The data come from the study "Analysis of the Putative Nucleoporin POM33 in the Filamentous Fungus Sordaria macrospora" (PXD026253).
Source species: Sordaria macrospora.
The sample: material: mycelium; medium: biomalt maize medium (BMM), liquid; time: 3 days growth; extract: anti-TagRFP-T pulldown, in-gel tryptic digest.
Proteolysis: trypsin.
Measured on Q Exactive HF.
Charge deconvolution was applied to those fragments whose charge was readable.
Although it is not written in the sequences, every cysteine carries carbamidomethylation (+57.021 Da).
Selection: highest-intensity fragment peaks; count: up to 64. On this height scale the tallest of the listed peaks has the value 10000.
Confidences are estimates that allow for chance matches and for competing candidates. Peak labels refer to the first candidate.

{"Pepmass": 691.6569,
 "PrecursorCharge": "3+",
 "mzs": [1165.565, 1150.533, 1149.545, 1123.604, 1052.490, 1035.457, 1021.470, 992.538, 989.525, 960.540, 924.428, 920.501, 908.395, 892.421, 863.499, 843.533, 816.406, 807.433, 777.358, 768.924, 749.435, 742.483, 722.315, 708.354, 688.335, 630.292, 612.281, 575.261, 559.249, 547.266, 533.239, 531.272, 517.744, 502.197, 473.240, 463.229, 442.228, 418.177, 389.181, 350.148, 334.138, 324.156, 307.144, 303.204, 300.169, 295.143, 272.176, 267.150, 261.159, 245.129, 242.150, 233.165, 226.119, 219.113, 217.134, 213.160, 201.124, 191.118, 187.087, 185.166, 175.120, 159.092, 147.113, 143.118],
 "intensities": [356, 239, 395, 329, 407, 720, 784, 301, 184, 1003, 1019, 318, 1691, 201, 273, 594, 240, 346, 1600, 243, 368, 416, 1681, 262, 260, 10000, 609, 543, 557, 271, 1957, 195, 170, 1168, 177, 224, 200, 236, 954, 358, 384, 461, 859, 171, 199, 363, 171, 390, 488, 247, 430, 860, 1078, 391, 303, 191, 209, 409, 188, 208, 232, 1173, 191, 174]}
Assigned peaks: {"147.113": "y1+ +K", "307.144": "y2+ +C", "533.239": "y4+ +PE", "630.292": "y5+ +P", "777.358": "y6+ +F", "389.181": "y6++", "924.428": "y7+ +F", "1052.490": "y8+ +Q", "1165.565": "y9+ +L", "219.113": "b2+ +FA", "334.138": "b3+ +D", "559.249": "b5+ +PQ", "722.315": "b6+ +Y", "908.395": "b7+ +W", "1021.470": "b8+ +L", "1149.545": "b9+ +Q", "418.177": "y3-H2O+", "612.281": "y5-H2O+", "1035.457": "y8-NH3+", "517.744": "y8-H2O++", "191.118": "a2+", "217.134": "int FP-CO", "226.119": "int PQ", "242.150": "int LQ", "245.129": "int FP", "267.150": "int FF-CO", "272.176": "int WL-CO", "295.143": "int FF", "300.169": "int WL", "324.156": "int PPE", "350.148": "int YW", "575.261": "int PQYW", "816.406": "int PQYWLQ", "159.092": "Imm-W"}
Putative peptide: FADPQYWLQFFPPECK
Confidence: 99%
Modifications: only the fixed ones | Elemental formula: C101H133N21O25S | Calculated mass: 2071.9502 Da | Explained intensity: 75% | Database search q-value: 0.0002 | Protein's organism: Sordaria macrospora | Order taken from the database: F1-A2, P4-Q5, P13-E14